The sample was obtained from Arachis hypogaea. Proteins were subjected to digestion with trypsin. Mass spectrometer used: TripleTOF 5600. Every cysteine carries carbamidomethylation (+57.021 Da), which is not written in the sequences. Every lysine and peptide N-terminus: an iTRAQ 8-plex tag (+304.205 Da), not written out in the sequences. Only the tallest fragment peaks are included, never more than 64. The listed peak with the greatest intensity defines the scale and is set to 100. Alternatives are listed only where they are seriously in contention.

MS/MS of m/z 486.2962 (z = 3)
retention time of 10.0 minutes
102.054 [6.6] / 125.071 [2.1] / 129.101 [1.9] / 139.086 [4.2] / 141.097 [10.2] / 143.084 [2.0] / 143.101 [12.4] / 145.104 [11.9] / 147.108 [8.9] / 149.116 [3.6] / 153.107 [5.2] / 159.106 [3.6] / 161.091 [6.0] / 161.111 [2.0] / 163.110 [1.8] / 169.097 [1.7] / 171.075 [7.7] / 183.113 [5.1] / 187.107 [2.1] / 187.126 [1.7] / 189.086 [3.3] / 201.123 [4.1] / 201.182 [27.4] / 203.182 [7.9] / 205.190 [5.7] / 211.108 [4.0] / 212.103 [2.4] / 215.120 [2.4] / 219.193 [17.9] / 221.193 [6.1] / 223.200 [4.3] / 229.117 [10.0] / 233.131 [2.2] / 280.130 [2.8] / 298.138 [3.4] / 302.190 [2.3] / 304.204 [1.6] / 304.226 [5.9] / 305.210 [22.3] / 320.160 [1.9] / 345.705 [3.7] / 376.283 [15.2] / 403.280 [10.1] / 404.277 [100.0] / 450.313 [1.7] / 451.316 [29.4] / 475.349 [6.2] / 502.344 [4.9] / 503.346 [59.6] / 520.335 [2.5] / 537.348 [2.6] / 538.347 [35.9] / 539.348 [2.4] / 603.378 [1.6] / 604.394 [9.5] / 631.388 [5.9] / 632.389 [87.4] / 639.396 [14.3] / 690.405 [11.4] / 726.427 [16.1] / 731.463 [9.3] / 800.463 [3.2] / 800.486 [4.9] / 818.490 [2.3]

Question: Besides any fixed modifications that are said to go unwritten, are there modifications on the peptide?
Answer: No, none to report.

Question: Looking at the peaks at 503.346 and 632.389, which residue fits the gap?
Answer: The residue mass of glutamate (E) is 129.043, which matches the gap of 129.043.

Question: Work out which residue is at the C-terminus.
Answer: K, that is, lysine.

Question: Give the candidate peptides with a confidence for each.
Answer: VVEVSTSK - confident, 99%

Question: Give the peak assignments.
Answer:
  451.316 y1
  538.347 y2
  639.396 y3
  726.427 y4
  404.277 b1
  503.346 b2
  632.389 b3
  731.463 b4
  818.490 b5
  520.335 y2-H2O
  800.486 b5-H2O
  376.283 a1
  475.349 a2
  604.394 a3
  161.091 int. ST-CO
  169.097 int. VS-H2O
  171.075 int. ST-H2O
  187.107 int. VS
  189.086 int. ST
  201.123 int. VE-CO
  211.108 int. VE-H2O
  229.117 int. VE
  102.054 imm. E
  305.210 intact tag
  539.348 y2 M+1

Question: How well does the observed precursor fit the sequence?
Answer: Error -6.2 ppm vs. calculated m/z 486.2992.

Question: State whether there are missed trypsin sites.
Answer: None present.

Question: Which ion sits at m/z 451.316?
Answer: m/z 451.316 represents y1, namely the last residue (K), charge 1+.